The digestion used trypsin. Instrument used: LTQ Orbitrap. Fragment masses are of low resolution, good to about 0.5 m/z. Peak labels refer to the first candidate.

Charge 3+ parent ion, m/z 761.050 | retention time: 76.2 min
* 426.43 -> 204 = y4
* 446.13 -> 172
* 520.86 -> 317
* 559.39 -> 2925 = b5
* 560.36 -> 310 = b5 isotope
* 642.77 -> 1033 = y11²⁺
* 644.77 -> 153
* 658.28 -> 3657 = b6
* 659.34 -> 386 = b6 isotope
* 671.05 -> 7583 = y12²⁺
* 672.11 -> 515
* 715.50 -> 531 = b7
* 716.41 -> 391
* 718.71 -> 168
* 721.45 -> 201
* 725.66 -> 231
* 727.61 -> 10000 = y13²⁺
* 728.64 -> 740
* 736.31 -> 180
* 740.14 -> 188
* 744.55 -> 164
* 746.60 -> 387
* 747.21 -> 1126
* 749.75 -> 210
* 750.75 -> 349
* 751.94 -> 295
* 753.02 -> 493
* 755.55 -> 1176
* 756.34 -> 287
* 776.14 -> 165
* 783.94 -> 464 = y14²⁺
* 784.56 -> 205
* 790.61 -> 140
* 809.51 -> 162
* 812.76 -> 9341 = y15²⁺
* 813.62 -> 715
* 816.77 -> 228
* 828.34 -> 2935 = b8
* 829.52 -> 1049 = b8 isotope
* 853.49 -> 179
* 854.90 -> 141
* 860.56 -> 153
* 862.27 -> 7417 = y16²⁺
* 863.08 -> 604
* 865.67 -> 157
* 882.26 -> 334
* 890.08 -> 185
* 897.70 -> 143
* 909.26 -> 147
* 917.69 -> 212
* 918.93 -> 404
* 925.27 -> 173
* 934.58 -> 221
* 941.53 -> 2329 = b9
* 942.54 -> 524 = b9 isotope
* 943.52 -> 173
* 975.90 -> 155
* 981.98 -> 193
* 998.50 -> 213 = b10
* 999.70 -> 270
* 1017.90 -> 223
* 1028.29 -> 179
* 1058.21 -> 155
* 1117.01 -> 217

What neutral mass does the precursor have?
From (m/z − 1.00728) × 3 we get 2280.128 Da.

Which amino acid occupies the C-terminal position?
Arginine (R)

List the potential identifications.
[Gln->pyro-Glu]-QGYNIVGIIGDQWSDLLGGHR, probability 99%

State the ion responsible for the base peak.
The peak at m/z 727.61 is the ion y13²⁺, which here means the last 13 residues (IGDQWSDLLGGHR), charge 2+.

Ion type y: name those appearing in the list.
y4, y11, y12, y13, y14, y15 and y16.

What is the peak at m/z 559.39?
The peak at m/z 559.39 is b5: the first 5 residues (QGYNI), charge 1+.

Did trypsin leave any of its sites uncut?
Missed cleavages: none.